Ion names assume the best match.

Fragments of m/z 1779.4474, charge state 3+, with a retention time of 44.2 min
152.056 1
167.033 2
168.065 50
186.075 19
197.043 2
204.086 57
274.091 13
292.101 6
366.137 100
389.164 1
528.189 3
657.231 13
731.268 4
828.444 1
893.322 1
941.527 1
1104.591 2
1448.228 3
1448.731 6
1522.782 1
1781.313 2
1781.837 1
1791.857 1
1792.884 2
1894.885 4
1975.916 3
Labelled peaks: no ion series assigned
Best match: no reliable match

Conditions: Protein cleavage by trypsin. The method of fragmentation was HCD.